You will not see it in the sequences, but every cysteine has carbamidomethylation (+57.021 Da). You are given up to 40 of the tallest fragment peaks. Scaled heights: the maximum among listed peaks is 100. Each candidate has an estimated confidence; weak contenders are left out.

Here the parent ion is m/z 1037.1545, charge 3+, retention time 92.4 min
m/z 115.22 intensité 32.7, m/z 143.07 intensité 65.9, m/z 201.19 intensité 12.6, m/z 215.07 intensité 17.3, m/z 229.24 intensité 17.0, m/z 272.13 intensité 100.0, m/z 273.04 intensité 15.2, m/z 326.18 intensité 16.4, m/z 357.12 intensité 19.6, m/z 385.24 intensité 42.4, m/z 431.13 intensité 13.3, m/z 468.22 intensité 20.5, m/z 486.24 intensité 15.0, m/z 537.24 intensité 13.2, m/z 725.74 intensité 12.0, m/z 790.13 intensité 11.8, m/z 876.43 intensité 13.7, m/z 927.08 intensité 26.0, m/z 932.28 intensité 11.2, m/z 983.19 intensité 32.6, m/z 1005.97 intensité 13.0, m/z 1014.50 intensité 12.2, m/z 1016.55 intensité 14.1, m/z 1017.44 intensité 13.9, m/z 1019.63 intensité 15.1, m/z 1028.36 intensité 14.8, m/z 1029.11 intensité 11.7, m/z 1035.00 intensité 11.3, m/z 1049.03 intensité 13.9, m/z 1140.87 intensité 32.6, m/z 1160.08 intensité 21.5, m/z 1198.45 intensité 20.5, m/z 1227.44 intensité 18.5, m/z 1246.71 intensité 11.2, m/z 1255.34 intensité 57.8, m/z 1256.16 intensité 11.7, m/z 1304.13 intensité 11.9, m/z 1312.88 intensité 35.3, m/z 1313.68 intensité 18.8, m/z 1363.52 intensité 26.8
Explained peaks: 272.13 [b2], 143.07 [b1], 1255.34 [y23^2], 385.24 [b3], 1312.88 [y24^2], 115.22 [a1], 983.19 [y17^2], 1140.87 [y20^2], 1363.52 [y25^2], 468.22 [b4-18], 1198.45 [y21^2], 357.12 [a3], 486.24 [b4], 537.24 [y4], 790.13 [y13^2]
Proposed peptide: (carb)-VEITDGGDSDILTGDQIDRTELADFNEK, probability 40%
Observed mass: 3108.442 Da

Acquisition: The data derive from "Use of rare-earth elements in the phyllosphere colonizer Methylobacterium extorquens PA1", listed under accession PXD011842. Material from Methylorubrum extorquens PA1 was analysed. Sample details: strain: PA1; material: bacterial cells. The proteins underwent trypsin digestion. Acquisition details: instrument Orbitrap Fusion, fragmentation HCD. Fragment m/z values are accurate only to about 0.5.